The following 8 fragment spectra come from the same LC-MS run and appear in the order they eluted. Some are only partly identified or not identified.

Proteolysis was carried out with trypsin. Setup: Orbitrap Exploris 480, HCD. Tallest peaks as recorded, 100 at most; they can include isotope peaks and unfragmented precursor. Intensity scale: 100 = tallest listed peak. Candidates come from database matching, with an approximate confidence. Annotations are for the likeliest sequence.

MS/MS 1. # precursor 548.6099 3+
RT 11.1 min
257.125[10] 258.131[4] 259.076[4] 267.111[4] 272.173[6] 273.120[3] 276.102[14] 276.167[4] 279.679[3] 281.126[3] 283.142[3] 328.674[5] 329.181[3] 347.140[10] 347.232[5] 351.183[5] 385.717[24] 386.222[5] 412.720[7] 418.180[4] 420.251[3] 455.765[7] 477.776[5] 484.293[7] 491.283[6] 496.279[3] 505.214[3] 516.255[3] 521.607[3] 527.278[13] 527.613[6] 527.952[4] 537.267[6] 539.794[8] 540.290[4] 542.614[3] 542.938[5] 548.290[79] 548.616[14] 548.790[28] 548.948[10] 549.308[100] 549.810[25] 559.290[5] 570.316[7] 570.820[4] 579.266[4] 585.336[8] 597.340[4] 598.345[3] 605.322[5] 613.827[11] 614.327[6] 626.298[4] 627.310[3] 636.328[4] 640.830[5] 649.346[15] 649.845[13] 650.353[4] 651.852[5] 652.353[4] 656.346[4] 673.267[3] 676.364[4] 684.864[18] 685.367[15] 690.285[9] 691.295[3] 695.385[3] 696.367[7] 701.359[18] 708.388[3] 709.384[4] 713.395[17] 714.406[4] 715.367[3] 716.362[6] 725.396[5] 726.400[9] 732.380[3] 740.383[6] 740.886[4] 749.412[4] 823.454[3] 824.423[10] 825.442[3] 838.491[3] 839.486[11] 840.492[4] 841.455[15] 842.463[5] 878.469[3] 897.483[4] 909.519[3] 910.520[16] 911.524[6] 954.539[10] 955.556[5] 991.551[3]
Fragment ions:
259.076: b2-NH3
273.120: internal SGQ
276.102: b2
283.142: b3-CH4SO
347.140: b3
347.232: y3
412.720: y7-NH3^2+
418.180: b4
477.776: y8^2+
484.293: y4
505.214: b5
527.278: precursor-CH4SO^3+
527.613: precursor-CH4SO^3+ 13C
527.952: precursor-CH4SO^3+ 13C2
542.614: precursor-H2O^3+
542.938: precursor-NH3^3+
570.316: y10^2+
570.820: y10^2+ 13C
585.336: y5
605.322: y11-NH3^2+
613.827: y11^2+
614.327: y11^2+ 13C
640.830: y12-NH3^2+
649.346: y12^2+
649.845: y12^2+ 13C
673.267: b7-NH3
676.364: y13-NH3^2+
684.864: y13^2+
685.367: y13^2+ 13C
690.285: b7
695.385: y6-H2O
696.367: y6-NH3
713.395: y6
740.383: y14-NH3^2+
740.886: y14-NH3^2+ 13C
823.454: y7-H2O
824.423: y7-NH3
841.455: y7
842.463: y7 13C
954.539: y8
Interpretation: M[Oxidation]QAASGQLQQTHLSK, 0.99
Chemical formula: C67H114N22O24S; Precursor error: -1.1 ppm; Backbone bonds with an ion: 10 of 14; Stretches of unproven order: M1-Q2, G6-Q7, L13-K15
Probably co-isolated: NAAIQHIEAK/2 at m/z 547.80, with b3 257.125, y5 597.340, y6 725.396, y8 909.519

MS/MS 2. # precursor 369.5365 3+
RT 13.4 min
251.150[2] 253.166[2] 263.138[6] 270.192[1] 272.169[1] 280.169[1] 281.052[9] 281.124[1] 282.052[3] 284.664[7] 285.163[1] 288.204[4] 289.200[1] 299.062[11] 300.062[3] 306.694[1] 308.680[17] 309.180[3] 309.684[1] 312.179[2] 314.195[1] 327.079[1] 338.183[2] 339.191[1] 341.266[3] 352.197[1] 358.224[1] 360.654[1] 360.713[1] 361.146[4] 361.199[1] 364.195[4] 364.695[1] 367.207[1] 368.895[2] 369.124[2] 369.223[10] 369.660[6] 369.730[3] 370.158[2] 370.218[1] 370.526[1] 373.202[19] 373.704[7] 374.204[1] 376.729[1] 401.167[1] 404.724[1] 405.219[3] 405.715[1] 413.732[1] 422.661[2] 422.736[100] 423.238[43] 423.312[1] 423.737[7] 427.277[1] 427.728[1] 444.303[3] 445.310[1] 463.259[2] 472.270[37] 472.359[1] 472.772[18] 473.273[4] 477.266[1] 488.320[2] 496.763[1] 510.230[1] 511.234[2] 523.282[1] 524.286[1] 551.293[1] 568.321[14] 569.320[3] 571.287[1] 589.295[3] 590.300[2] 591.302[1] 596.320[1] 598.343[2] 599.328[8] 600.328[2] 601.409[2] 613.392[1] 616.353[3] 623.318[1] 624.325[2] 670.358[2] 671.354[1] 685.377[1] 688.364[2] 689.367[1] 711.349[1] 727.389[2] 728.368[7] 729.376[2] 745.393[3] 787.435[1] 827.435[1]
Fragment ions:
263.138: b2
270.192: internal LR
280.169: y4^2+
308.680: y5^2+
309.180: y5^2+ 13C
309.684: y5^2+ 13C2
314.195: y2-NH3
364.195: y6-H2O^2+
364.695: y6-H2O^2+ 13C
373.202: y6^2+
373.704: y6^2+ 13C
374.204: y6^2+ 13C2
401.167: internal VEGD
413.732: y7-H2O^2+
422.736: y7^2+
423.238: y7^2+ 13C
423.737: y7^2+ 13C2
427.277: y3-NH3
444.303: y3
445.310: y3 13C
472.270: y8^2+
472.772: y8^2+ 13C
473.273: y8^2+ 13C2
598.343: y5-H2O
599.328: y5-NH3
600.328: y5-NH3 13C
616.353: y5
727.389: y6-H2O
728.368: y6-NH3
729.376: y6-NH3 13C
745.393: y6
827.435: y7-NH3
Interpretation: YVVEGDLRR, 0.99
Chemical formula: C48H79N15O15; Precursor error: -0.3 ppm; Backbone bonds with an ion: 6 of 8; Stretches of unproven order: L7-R9

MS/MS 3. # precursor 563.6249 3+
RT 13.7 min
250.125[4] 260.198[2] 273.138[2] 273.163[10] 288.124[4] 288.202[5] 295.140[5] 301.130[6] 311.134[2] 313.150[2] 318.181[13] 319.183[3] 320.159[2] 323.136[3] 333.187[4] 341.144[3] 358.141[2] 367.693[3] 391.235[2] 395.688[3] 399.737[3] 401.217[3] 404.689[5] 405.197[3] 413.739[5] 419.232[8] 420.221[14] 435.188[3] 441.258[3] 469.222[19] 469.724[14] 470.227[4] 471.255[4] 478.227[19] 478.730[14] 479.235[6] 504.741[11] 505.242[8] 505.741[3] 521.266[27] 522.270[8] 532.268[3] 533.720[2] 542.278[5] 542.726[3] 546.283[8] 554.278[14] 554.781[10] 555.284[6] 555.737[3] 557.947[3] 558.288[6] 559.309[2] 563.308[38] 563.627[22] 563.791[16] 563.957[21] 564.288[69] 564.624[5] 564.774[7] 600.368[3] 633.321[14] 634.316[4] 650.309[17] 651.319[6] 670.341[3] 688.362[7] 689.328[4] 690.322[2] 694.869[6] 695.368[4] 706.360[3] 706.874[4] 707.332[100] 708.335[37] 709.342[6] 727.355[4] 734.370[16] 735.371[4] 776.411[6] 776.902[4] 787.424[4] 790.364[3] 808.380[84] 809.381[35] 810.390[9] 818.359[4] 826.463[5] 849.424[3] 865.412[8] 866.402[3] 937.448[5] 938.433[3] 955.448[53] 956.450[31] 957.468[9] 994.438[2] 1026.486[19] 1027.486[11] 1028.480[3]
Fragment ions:
273.138: a2
295.140: y6-NH3^2+
301.130: b2
469.222: b9-H2O^2+
469.724: b9-H2O^2+ 13C
470.227: b9-H2O^2+ 13C2
478.227: b9^2+
478.730: b9^2+ 13C
479.235: b9^2+ 13C2
542.278: b5
557.947: precursor-NH3^3+
563.627: precursor^3+
563.957: precursor^3+ 13C
650.309: b12^2+
670.341: b6
694.869: y14^2+
695.368: y14^2+ 13C
727.355: b7
776.411: y15^2+
849.424: y8
937.448: b9-H2O
938.433: b9-NH3
955.448: b9
956.450: b9 13C
Interpretation: HYGALQGLDKSETAAK, 0.99
Chemical formula: C73H117N21O25; Precursor error: -0.0 ppm; Backbone bonds with an ion: 8 of 15; Stretches of unproven order: G3-L5, K10-E12, T13-K16
Probably co-isolated: VAFTGETSTGR/2 at m/z 563.28, with b3 318.181, y3 333.187, y4 420.221, y5 521.266, y7 707.332, y8 808.380, y10 1026.486

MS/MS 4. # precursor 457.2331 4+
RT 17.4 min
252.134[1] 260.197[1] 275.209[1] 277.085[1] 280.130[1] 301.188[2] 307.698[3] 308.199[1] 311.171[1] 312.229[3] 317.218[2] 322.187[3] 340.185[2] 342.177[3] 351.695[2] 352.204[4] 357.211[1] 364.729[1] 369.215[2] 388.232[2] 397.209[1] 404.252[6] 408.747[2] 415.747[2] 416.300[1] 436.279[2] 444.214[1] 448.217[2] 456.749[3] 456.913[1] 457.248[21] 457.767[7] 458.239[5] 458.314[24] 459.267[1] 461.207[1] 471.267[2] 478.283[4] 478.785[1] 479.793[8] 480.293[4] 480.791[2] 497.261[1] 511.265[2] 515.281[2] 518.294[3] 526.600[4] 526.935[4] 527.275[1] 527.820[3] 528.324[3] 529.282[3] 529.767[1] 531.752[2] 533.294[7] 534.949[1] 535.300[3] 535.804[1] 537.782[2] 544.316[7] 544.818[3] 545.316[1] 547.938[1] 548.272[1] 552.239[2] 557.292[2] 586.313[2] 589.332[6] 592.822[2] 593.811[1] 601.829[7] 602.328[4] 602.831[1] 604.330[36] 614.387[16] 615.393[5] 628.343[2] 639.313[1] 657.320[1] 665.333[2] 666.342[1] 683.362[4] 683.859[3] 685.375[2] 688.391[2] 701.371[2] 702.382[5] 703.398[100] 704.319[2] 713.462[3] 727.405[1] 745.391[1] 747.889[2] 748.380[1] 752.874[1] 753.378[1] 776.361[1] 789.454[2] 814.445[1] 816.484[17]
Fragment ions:
397.209: b4-CH4SO
416.300: y3
436.279: y7^2+
461.207: b4
479.793: y8^2+
480.293: y8^2+ 13C
480.791: y8^2+ 13C2
544.316: y9^2+
544.818: y9^2+ 13C
545.316: y9^2+ 13C2
547.938: y13^3+
548.272: y13^3+ 13C
592.822: y10-H2O^2+
601.829: y10^2+
602.328: y10^2+ 13C
602.831: y10^2+ 13C2
683.362: y11^2+
683.859: y11^2+ 13C
747.889: y12^2+
Interpretation: ALM[Oxidation]EYDESLRGELRK, 0.90
Chemical formula: C77H128N22O27S; Precursor error: -0.4 ppm; Backbone bonds with an ion: 8 of 14; Stretches of unproven order: A1-L2, L9-E12, L13-K15

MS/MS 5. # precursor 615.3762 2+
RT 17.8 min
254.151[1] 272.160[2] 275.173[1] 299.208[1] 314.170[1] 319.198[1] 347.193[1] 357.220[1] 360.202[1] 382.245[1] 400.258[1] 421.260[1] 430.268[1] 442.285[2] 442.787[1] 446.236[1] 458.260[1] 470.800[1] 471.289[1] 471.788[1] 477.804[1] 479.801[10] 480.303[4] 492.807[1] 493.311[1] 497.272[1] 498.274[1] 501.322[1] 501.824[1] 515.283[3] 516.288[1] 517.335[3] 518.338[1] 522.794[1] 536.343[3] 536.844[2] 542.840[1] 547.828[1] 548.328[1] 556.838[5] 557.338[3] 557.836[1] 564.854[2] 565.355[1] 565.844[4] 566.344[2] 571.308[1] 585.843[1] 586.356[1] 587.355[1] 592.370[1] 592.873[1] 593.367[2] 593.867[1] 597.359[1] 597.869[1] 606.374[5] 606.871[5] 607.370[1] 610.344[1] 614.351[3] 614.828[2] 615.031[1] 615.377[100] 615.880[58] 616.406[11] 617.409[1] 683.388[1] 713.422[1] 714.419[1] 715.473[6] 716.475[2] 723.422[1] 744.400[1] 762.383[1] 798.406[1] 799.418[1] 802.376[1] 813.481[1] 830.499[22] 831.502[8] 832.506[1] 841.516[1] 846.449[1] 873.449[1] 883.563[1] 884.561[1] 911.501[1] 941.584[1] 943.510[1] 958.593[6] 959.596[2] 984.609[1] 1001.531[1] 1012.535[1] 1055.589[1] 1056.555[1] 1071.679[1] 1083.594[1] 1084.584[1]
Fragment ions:
254.151: b3-H2O
272.160: b3
299.208: internal GLK
382.245: b4-H2O
400.258: b4
458.260: y4-H2O
470.800: y9-H2O^2+
471.289: b5
479.801: y9^2+
480.303: y9^2+ 13C
536.343: y10^2+
536.844: y10^2+ 13C
564.854: y11^2+
565.355: y11^2+ 13C
606.374: precursor-H2O^2+
606.871: precursor-H2O^2+ 13C
607.370: precursor-H2O^2+ 13C2
615.377: precursor^2+
615.880: precursor^2+ 13C
830.499: y8
831.502: y8 13C
832.506: y8 13C2
958.593: y9
959.596: y9 13C
1071.679: y10
Interpretation: TGLKAGILLDTK, 0.90
Chemical formula: C55H100N14O17; Precursor error: -1.0 ppm; Backbone bonds with an ion: 5 of 11; Stretches of unproven order: G6-K12

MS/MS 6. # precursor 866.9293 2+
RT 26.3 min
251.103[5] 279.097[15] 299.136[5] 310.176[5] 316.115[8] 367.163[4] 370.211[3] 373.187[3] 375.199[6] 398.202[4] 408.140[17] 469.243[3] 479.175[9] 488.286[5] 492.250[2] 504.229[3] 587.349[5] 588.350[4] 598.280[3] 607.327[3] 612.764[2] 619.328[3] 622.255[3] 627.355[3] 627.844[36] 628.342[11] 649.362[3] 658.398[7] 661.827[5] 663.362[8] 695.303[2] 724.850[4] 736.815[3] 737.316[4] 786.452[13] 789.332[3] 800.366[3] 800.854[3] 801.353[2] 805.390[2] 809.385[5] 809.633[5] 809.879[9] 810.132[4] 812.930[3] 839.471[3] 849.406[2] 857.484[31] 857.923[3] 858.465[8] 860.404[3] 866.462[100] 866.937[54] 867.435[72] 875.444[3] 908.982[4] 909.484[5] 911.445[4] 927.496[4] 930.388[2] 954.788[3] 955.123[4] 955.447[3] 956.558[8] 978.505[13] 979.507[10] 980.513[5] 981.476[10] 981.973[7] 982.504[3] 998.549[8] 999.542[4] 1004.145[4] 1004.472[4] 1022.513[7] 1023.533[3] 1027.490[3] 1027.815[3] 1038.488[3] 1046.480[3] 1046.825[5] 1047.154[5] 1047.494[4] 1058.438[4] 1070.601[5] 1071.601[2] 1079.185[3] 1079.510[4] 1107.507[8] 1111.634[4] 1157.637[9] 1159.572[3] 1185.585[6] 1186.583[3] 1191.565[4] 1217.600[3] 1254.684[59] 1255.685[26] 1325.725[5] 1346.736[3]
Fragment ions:
251.103: a2
279.097: b2
375.199: y3
488.286: y4
587.349: y5
588.350: y5 13C
786.452: y7
839.471: y8-H2O
857.484: y8
857.923: precursor-H2O^2+
930.388: b9-NH3
1058.438: b10-NH3
Interpretation: YDDAPSNIAQAVIEAR, 0.90
Chemical formula: C74H117N21O27; Precursor error: +0.7 ppm; Backbone bonds with an ion: 6 of 15; Stretches of unproven order: Y1-D2, D3-I8, Q10-A11, E14-R16

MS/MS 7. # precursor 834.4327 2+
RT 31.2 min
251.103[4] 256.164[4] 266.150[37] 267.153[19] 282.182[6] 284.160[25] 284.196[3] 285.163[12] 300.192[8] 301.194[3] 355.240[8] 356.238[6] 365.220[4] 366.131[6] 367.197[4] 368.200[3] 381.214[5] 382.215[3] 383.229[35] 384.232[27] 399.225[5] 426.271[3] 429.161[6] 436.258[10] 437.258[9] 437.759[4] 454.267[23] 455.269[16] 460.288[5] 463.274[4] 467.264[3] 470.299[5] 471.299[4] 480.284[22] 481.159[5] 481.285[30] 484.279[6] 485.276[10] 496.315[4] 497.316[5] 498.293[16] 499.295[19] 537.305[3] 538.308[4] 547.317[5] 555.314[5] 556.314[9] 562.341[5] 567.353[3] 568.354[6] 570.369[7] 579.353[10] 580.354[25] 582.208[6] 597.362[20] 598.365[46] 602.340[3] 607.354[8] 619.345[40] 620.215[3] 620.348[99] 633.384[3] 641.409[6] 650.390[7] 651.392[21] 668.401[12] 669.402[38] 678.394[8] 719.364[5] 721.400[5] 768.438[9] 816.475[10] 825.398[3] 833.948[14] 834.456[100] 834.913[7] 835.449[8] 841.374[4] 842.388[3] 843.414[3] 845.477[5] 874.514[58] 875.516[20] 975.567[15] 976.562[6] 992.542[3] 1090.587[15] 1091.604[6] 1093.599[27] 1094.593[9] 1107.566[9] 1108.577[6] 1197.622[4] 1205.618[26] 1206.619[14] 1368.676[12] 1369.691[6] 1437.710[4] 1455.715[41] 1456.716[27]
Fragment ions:
282.182: b3-H2O
300.192: b3
301.194: b3 13C
366.131: internal SYD
429.161: internal DDTP
460.288: y4
481.159: internal SYDD
607.354: y5
678.394: y6
719.364: y13-H2O^2+
874.514: y8
875.516: y8 13C
975.567: y9
976.562: y9 13C
1090.587: y10
1205.618: y11
1206.619: y11 13C
1368.676: y12
1369.691: y12 13C
1437.710: y13-H2O
1455.715: y13
1456.716: y13 13C
Interpretation: VISYDDTPVAFTALR, 0.99
Chemical formula: C76H118N18O24; Precursor error: -3.5 ppm; Backbone bonds with an ion: 9 of 14; Stretches of unproven order: V1-I2, P8-V9, T12-R15

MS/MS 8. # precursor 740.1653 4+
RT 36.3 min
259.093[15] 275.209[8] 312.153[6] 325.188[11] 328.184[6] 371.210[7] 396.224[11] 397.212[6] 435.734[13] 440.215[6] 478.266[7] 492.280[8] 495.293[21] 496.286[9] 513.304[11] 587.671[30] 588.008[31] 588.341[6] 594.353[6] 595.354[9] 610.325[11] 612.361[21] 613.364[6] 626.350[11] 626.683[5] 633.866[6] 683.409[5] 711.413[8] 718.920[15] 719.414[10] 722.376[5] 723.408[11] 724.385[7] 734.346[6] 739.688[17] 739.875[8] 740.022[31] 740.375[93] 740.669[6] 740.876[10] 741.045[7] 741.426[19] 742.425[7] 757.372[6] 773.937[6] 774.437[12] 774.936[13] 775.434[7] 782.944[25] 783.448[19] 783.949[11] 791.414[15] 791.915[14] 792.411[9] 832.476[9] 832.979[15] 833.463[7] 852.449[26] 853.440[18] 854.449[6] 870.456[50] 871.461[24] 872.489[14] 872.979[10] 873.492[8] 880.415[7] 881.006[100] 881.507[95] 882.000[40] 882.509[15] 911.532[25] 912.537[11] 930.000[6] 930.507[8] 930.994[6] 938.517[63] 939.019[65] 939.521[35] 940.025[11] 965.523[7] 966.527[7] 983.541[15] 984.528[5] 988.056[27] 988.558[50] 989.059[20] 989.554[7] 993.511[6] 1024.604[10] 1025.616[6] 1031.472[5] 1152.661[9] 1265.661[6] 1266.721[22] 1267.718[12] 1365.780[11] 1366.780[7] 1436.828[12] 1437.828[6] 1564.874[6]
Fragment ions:
435.734: b8^2+
492.280: b9^2+
757.372: b7
774.936: b14-H2O^2+
775.434: b14-H2O^2+ 13C
852.449: b8-H2O
853.440: y8
854.449: y8 13C
870.456: b8
871.461: b8 13C
930.000: y17-NH3^2+
930.507: y17-NH3^2+ 13C
938.517: y17^2+
939.019: y17^2+ 13C
939.521: y17^2+ 13C2
940.025: y17^2+ 13C3
965.523: b9-H2O
966.527: b9-H2O 13C
983.541: b9
988.056: y18^2+
988.558: y18^2+ 13C
989.059: y18^2+ 13C2
989.554: y18^2+ 13C3
Interpretation: VLRDGDTLIVQVKERPTIASITFSGNK, 0.60